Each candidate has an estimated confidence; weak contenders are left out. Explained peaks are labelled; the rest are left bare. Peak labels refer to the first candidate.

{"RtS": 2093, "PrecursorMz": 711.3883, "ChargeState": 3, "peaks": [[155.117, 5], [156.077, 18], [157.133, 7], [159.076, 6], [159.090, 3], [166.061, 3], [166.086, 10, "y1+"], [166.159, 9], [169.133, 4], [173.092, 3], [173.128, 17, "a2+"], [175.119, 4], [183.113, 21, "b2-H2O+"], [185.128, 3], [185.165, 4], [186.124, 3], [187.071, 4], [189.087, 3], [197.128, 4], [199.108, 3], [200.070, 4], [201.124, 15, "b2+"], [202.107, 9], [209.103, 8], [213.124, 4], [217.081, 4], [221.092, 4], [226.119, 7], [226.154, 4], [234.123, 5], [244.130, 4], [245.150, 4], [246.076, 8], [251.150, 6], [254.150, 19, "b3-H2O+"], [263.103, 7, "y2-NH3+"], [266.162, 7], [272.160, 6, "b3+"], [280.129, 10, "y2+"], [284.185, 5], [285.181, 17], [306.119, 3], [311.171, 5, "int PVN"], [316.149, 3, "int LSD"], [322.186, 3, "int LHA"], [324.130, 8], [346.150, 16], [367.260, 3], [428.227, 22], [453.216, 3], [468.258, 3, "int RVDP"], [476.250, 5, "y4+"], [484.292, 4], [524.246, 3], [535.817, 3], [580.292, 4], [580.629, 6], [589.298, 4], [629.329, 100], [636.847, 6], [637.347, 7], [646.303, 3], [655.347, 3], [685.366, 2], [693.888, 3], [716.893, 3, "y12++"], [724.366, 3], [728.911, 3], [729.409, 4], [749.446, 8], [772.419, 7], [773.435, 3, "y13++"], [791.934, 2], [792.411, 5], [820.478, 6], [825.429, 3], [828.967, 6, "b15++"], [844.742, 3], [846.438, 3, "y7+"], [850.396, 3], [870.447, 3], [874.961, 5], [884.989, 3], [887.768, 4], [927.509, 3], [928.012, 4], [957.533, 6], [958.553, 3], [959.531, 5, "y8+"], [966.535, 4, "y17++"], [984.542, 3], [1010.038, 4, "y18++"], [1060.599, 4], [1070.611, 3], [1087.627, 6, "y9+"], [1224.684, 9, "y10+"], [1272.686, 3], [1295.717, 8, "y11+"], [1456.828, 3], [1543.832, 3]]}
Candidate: LSALSDLHAHKLRVDPVNF (probable, 90%)
Chemical formula: C96H154N28O27
Theoretical neutral mass: 2131.1538 Da
Error: -5.0 ppm
Bonds covered: 13 of 18
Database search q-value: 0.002
Taxon: Homo sapiens
Order not shown by the fragments: L4-D6, R13-D15, P16-V17

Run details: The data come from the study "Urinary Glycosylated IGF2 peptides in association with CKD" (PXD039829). The analysed material came from Homo sapiens. Recorded for this sample: material: urine; method: CE-MS/MS, Orbitrap Velos, positive mode, HCD. No digest: the peptides were measured without adding a protease.